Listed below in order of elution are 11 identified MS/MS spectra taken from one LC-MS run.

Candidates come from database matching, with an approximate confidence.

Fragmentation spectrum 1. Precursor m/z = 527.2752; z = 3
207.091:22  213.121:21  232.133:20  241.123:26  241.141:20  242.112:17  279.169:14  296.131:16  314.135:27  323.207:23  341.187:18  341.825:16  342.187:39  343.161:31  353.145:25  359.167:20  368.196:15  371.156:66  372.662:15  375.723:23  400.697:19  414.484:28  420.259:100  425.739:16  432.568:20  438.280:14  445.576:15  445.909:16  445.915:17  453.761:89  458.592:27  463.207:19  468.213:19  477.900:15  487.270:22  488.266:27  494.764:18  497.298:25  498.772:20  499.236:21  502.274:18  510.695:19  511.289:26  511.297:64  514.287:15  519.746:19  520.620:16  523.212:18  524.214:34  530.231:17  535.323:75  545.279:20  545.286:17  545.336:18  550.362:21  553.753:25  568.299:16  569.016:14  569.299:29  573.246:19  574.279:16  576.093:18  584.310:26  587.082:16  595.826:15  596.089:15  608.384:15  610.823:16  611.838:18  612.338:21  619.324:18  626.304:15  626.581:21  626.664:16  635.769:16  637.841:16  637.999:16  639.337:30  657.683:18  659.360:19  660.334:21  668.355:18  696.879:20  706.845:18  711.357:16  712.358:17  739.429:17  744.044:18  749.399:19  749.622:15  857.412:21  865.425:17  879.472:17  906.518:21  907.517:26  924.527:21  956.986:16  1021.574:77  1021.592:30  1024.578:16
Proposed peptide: STGPSEPGGFKPPPKP
How sure: fairly confident, 90%
Modified residues: none
Bonds covered: 5 of 15
Protein's organism: Mus musculus
Fragment assignments:
535.323,y5
924.527,y9
1021.574,y10
511.297,y10^2+
619.324,y12^2+
445.576,y13^3+
343.161,b4
323.207,y3-H2O
420.259,y4-H2O
425.739,y8-NH3^2+
907.517,y9-NH3
610.823,y12-NH3^2+
445.909,y13^3+ M+1

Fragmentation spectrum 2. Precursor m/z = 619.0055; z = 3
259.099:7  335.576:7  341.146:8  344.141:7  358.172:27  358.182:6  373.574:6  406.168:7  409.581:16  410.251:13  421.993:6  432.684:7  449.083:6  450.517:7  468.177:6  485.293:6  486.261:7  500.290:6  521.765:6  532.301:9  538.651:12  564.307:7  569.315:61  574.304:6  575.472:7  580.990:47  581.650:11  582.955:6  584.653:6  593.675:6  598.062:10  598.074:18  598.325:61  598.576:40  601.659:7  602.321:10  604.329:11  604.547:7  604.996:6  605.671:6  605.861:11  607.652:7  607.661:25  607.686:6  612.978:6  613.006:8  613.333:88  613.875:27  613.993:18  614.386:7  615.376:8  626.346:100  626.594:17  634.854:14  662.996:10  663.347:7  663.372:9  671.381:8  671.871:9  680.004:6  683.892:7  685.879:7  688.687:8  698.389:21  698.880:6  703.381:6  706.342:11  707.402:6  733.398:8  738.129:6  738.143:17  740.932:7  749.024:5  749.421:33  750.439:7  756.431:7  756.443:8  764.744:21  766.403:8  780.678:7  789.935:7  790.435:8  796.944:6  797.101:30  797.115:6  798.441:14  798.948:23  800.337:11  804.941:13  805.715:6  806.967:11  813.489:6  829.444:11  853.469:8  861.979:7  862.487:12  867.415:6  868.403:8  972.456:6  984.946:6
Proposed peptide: [Acetyl]-AETVADTRRLITKPQN
How sure: confident, 99%
Modified residues: acetylation on the N-terminus
Bonds covered: 10 of 15
Protein's organism: Mus musculus
Fragment assignments:
358.172,y3
486.261,y4
813.489,y7
485.293,y8^2+
613.875,y10^2+
671.381,y11^2+
756.431,y13^2+
806.967,y14^2+
344.141,b3
521.765,b9^2+
634.854,b11^2+
749.421,b13^2+
861.979,b15^2+
341.146,y3-NH3
569.315,y5-H2O
698.389,y12-NH3^2+
798.441,y14-NH3^2+
862.487,y15-H2O^2+
868.403,b8-H2O
626.346,b11-NH3^2+
853.469,b15-NH3^2+
613.006,parent-H2O^3+
613.333,parent-NH3^3+
798.948,y14-NH3^2+ M+1

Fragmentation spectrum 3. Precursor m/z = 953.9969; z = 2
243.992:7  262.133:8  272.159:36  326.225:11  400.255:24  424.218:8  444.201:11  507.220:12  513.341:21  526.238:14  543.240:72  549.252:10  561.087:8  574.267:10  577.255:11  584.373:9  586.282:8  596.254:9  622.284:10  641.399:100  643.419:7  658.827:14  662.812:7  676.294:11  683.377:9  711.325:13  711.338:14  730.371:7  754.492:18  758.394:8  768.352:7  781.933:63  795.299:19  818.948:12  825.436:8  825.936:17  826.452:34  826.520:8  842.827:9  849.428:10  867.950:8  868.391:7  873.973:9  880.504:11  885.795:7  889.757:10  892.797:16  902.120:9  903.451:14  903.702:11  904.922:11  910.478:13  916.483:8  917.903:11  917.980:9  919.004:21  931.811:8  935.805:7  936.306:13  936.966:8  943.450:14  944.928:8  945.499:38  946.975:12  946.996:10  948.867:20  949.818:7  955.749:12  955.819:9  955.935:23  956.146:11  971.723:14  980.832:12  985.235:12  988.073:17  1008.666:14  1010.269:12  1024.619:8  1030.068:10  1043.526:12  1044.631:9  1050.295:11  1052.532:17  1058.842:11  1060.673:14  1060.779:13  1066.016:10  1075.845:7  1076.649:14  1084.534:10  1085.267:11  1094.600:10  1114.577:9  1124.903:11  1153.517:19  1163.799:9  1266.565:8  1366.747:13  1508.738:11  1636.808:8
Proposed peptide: AGESPTPAGDAQAIGALKPVG
How sure: confident, 99%
Modified residues: none
Bonds covered: 13 of 20
Protein's organism: Mus musculus
Fragment assignments:
272.159,y3
400.255,y4
513.341,y5
584.373,y6
641.399,y7
754.492,y8
1024.619,y11
781.933,y17^2+
825.436,y18^2+
543.240,b6
711.325,b8
768.352,b9
1153.517,b13
916.483,b20^2+
622.284,b7-H2O
945.499,parent-NH3^2+
424.218,internal PTPAG

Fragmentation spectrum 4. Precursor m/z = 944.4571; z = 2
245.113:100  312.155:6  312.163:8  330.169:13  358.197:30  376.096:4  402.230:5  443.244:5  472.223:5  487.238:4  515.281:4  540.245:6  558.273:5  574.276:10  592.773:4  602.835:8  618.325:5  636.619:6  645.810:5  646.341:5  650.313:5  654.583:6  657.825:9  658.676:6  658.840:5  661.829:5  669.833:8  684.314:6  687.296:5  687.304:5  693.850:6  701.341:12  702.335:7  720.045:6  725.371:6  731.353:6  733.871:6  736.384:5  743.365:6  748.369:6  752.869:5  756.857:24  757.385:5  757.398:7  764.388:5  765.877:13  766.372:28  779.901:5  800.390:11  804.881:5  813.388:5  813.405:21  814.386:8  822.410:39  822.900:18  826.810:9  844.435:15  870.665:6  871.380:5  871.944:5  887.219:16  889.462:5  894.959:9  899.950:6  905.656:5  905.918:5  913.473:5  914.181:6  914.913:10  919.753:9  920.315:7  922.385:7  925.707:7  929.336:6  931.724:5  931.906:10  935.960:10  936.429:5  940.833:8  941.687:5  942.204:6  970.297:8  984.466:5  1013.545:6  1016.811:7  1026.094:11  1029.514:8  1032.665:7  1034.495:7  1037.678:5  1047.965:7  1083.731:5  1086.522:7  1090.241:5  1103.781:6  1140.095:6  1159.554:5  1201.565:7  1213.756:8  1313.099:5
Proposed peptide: MRINESIGQGDLSELPE
How sure: confident, 99%
Modified residues: none
Bonds covered: 10 of 16
Fragment assignments:
245.113,y2
358.197,y3
487.238,y4
574.276,y5
515.281,b4
731.353,b6
844.435,b7
1029.514,b9
1086.522,b10
1201.565,b11
657.825,b12^2+
701.341,b13^2+
765.877,b14^2+
822.410,b15^2+
592.773,b11-NH3^2+
756.857,b14-H2O^2+
813.405,b15-H2O^2+
935.960,parent-NH3^2+
312.155,internal ESI-H2O
330.169,internal ESI

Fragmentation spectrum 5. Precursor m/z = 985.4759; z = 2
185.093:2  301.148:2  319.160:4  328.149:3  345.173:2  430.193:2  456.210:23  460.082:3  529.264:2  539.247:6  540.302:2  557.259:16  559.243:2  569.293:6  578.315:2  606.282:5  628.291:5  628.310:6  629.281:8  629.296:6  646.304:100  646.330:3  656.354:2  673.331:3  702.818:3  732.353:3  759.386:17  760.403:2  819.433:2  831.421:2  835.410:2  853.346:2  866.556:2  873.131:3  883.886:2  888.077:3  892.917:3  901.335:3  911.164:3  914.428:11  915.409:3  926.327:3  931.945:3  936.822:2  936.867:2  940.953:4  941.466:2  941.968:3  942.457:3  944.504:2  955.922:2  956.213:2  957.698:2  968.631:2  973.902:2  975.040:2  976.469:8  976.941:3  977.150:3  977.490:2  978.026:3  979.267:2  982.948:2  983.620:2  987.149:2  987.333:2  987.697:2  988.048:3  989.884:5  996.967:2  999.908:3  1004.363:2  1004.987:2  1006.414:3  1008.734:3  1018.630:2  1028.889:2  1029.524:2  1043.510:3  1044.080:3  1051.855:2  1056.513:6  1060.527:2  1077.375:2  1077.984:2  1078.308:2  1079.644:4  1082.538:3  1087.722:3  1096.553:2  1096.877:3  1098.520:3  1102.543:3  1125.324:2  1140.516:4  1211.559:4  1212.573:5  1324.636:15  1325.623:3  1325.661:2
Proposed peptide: IPVTEMQDPEALPTEQTA
How sure: fairly confident, 90%
Modified residues: none
Bonds covered: 6 of 17
Protein's organism: Mus musculus
Fragment assignments:
319.160,y3
646.304,y6
759.386,y7
1056.513,y10
540.302,b5
914.428,b8
1140.516,b10
1211.559,b11
1324.636,b12
301.148,y3-H2O
430.193,y4-H2O
628.291,y6-H2O
629.281,y6-NH3
941.466,y9-H2O
976.469,parent-H2O^2+
328.149,internal PTE
456.210,internal PTEQ
557.259,internal PTEQT
1212.573,b11 M+1

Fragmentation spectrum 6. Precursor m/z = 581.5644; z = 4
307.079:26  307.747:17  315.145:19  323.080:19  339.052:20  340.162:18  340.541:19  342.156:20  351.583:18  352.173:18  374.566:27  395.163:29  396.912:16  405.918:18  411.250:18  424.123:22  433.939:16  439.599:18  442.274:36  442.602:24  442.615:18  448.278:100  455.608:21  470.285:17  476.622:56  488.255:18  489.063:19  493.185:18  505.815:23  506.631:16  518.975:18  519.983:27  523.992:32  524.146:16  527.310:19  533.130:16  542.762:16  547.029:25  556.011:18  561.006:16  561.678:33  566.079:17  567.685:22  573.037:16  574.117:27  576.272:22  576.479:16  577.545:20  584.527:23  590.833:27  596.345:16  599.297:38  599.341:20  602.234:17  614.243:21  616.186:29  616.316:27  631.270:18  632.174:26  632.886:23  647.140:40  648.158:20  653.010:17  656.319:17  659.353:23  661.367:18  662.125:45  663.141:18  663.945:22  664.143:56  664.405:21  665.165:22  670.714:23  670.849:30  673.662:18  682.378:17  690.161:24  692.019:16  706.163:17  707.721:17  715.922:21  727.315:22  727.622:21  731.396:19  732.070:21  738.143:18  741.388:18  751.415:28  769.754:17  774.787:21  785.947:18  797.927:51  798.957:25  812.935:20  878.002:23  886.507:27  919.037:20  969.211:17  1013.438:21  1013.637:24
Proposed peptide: AGWTHSSPAGFRLLLLQRAQN
How sure: fairly confident, 90%
Modified residues: none
Bonds covered: 7 of 20
Protein's organism: Mus musculus
Fragment assignments:
488.255,y4
616.316,y5
798.957,y14^2+
751.415,y20^3+
315.145,b3
727.315,b7
741.388,b14^2+
797.927,b15^2+
599.297,y5-NH3

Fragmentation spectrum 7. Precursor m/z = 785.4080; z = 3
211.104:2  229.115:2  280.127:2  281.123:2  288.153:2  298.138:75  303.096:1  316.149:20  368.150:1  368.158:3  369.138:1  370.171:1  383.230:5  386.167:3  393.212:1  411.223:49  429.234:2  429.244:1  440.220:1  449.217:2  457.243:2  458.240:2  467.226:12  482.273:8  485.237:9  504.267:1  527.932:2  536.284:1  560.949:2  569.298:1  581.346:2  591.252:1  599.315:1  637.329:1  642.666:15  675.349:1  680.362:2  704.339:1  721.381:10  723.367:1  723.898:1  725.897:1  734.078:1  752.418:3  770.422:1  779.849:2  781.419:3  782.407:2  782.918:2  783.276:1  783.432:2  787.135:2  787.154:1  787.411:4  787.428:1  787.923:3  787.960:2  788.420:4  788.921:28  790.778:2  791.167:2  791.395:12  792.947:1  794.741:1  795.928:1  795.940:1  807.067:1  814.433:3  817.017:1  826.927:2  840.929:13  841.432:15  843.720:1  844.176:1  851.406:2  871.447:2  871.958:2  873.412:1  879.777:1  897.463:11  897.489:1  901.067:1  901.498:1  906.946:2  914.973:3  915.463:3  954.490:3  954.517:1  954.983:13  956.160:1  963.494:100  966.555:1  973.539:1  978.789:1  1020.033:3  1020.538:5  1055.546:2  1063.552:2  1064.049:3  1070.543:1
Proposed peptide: [Acetyl]-SVSIPSNSVPSSASRFQVHVIN
How sure: fairly confident, 90%
Modified residues: acetylation on the N-terminus
Bonds covered: 9 of 21
Protein's organism: Mus musculus
Fragment assignments:
482.273,y4
581.346,y5
721.381,y13^2+
814.433,y15^2+
871.447,y16^2+
914.973,y17^2+
963.494,y18^2+
1020.033,y19^2+
680.362,y19^3+
1063.552,y20^2+
229.115,b2
316.149,b3
429.234,b4
954.490,y18-H2O^2+
954.983,y18-NH3^2+
211.104,b2-H2O
298.138,b3-H2O
411.223,b4-H2O
288.153,a3
386.167,internal PSNS
485.237,internal PSNSV
1020.538,y19^2+ M+1
1064.049,y20^2+ M+1

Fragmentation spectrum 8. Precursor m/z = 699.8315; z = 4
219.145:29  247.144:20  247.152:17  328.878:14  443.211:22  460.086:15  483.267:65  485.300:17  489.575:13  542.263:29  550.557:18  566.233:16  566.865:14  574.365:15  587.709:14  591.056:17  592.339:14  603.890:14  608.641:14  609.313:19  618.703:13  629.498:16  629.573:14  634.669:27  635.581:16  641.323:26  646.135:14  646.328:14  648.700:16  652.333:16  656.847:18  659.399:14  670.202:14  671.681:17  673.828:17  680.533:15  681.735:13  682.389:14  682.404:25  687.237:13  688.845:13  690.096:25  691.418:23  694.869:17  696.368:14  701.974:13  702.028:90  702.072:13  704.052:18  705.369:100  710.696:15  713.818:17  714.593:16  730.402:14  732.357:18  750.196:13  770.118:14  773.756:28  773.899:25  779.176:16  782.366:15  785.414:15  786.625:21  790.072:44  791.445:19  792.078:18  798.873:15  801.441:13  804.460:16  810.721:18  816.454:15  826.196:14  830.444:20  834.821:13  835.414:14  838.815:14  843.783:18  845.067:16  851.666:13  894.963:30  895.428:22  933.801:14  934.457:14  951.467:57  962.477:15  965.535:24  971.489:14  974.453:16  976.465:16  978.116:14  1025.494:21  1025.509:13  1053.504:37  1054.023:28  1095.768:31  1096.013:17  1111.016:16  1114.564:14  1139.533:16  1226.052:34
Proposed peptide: FVVDDDGFIEDRYIDINEVHEEK
How sure: fairly confident, 90%
Modified residues: none
Bonds covered: 7 of 22
Protein's organism: Mus musculus
Fragment assignments:
542.263,y4
641.323,y5
951.467,y15^2+
1053.504,y17^2+
1111.016,y18^2+
1226.052,y20^2+
247.144,b2
219.145,a2

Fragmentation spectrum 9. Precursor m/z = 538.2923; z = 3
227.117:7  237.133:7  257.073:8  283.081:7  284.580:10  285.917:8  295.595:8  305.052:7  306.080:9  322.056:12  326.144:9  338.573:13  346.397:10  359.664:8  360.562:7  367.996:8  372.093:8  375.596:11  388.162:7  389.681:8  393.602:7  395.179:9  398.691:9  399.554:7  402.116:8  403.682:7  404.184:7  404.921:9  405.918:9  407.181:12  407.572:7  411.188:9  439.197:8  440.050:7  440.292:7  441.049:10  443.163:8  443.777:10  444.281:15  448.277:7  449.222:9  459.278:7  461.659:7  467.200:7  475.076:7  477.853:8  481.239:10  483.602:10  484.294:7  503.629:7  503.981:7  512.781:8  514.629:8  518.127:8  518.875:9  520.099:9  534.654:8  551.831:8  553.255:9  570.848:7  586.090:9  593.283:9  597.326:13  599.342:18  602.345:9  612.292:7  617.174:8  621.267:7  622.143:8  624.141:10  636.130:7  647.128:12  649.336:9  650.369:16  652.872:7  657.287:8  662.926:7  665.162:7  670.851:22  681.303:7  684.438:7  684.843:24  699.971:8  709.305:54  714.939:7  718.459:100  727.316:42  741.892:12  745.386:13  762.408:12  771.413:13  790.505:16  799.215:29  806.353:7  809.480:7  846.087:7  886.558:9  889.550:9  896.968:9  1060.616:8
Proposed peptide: AGWTHSSPAGFRLLL
How sure: fairly confident, 90%
Modified residues: none
Bonds covered: 6 of 14
Protein's organism: Mus musculus
Fragment assignments:
718.459,y6
886.558,y8
443.777,y8^2+
1060.616,y10
599.342,y11^2+
771.413,y14^2+
553.255,b5
727.316,b7
684.843,b13^2+
762.408,y14-H2O^2+
709.305,b7-H2O
806.353,b8-H2O
403.682,b8-H2O^2+
439.197,b9-H2O^2+
326.144,internal THS
404.184,b8-H2O^2+ M+1

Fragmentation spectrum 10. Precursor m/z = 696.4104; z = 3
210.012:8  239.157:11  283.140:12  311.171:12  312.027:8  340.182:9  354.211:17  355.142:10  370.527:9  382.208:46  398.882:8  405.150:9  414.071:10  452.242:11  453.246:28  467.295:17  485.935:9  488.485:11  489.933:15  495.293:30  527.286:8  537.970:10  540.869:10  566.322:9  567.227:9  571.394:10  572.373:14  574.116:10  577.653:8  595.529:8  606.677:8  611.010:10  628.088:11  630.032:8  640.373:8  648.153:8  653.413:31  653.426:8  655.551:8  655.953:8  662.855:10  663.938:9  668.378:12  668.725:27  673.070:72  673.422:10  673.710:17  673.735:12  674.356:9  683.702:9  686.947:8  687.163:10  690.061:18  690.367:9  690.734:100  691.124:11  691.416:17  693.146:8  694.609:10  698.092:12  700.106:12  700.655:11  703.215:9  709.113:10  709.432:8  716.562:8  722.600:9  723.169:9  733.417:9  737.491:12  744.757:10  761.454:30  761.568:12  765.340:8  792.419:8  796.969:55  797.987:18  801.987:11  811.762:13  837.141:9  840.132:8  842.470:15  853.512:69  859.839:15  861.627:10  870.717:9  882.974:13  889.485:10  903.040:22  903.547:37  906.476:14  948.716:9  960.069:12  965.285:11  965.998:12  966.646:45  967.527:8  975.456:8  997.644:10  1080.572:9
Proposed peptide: APNVLASEPEIPKGIRAVLL
How sure: fairly confident, 90%
Modified residues: none
Bonds covered: 8 of 19
Protein's organism: Mus musculus
Fragment assignments:
571.394,y5
966.646,y9
653.413,y12^2+
761.454,y14^2+
796.969,y15^2+
853.512,y16^2+
903.040,y17^2+
960.069,y18^2+
283.140,b3
382.208,b4
495.293,b5
566.322,b6
709.432,y13-NH3^2+
354.211,a4
467.295,a5
690.734,parent-NH3^3+
311.171,internal PNV
903.547,y17^2+ M+1

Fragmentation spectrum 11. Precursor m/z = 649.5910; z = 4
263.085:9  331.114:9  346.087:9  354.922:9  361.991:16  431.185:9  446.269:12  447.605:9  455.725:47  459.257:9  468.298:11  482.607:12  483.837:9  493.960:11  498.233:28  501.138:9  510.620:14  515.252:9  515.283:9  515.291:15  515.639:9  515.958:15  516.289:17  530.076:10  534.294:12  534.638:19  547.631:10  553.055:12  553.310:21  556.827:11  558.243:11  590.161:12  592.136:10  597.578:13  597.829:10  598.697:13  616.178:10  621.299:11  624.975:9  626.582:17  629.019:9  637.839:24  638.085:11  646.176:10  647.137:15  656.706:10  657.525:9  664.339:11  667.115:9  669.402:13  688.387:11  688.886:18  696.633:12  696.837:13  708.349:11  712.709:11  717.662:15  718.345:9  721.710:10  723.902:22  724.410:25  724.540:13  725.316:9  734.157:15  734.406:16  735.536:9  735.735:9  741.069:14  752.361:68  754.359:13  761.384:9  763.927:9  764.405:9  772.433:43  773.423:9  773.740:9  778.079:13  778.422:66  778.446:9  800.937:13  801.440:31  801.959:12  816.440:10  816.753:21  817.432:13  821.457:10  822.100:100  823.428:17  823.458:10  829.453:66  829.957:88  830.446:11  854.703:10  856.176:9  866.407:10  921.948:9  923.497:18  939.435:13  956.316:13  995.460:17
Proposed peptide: MMLRGYWGGPAFLRKLFHLGMN
How sure: fairly confident, 90%
Modified residues: none
Bonds covered: 10 of 21
Protein's organism: Mus musculus
Fragment assignments:
718.345,y6
688.387,y11^2+
459.257,y11^3+
723.902,y12^2+
772.433,y13^2+
515.291,y13^3+
800.937,y14^2+
534.294,y14^3+
829.453,y15^2+
553.310,y15^3+
778.422,y20^3+
822.100,y21^3+
263.085,b2
752.361,b6
995.460,b8
498.233,b8^2+
778.079,b20^3+
763.927,y13-NH3^2+
515.252,b4-NH3
688.886,y11^2+ M+1
724.410,y12^2+ M+1
829.957,y15^2+ M+1

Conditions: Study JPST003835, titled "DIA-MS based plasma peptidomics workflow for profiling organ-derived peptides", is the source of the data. The sample is from Mus musculus. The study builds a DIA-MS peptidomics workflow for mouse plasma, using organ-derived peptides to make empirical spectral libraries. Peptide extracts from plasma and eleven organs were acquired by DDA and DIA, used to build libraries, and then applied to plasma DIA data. Digestion protocol: none (no protease). Tandem mass spectra were obtained on timsTOF HT.